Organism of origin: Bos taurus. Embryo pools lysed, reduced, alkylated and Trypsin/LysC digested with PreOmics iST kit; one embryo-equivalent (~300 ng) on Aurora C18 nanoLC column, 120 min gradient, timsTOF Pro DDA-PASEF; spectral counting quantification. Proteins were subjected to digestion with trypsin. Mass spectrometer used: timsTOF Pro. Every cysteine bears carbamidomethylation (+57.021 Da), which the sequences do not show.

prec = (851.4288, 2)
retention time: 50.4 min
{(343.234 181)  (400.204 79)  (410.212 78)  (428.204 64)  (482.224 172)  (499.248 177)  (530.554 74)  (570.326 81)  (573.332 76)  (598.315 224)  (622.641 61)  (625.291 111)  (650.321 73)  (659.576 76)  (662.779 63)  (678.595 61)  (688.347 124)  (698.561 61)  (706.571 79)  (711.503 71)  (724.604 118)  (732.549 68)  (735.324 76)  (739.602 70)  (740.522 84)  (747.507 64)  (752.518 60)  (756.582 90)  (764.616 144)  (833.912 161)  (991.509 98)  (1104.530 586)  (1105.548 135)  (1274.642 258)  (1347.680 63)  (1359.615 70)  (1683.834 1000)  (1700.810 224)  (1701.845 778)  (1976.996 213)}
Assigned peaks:
y3	343.234
y6	688.347
y10	1104.530
y12	1274.642
b4	428.204
b5	499.248
b6	598.315
b13	1359.615
b5-NH3	482.224
precursor	1701.845
First choice: QVEAAVDSTLDETPVK (strong, 90%)
Modifications: none | Theoretical neutral mass: 1700.8469 Da | Precursor error: -2.2 ppm | Bond coverage: 5 of 15 | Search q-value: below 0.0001 | From protein: PIN2 (TERF1) interacting telomerase inhibitor 1 (PINX1, Q3T0T3) | Taxon: Bos taurus | Measured neutral mass: 1700.843 Da | Order taken from the database: Q1-A4, D7-L10, D11-T13, P14-K16